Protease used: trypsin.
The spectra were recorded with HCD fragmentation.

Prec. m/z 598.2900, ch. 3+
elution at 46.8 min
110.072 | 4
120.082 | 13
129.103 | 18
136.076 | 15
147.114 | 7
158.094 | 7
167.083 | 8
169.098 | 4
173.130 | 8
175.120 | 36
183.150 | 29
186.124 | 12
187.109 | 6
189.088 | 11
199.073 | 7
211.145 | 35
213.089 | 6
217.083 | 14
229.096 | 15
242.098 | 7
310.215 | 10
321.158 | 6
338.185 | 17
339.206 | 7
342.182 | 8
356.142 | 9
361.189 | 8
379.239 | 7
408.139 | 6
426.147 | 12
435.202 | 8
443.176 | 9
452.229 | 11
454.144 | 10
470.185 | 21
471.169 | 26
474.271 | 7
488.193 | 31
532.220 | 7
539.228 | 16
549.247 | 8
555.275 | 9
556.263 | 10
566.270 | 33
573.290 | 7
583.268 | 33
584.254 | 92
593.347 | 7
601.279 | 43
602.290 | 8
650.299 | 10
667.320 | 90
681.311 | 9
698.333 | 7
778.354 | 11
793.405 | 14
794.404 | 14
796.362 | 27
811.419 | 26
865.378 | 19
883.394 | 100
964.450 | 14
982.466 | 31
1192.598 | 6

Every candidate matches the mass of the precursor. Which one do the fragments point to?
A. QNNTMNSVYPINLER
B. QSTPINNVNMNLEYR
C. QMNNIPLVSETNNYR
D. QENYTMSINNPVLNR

C

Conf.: highly likely
Fragment ions:
136.076  imm(Y)
158.094  y1-NH3
169.098  internal VS-H2O
175.120  y1
183.150  internal IP-CO
187.109  internal VS
189.088  internal SE-CO
199.073  internal SE-H2O
211.145  internal IP
217.083  internal SE
229.096  internal NN
242.098  b2-H2O
310.215  internal PLV
321.158  y2-NH3
338.185  y2
342.182  internal NNI
356.142  b3-H2O
435.202  y3-NH3
452.229  y3
470.185  b4-H2O
471.169  b4-NH3
488.193  b4
549.247  y4-NH3
566.270  y4
583.268  b5-H2O
584.254  b5-NH3
601.279  b5
650.299  y5-NH3
667.320  y5
681.311  b6-NH3
698.333  b6
778.354  y6-H2O
793.405  b7-H2O
796.362  y6
811.419  b7
865.378  y7-H2O
883.394  y7
964.450  y8-H2O
982.466  y8
1192.598  y10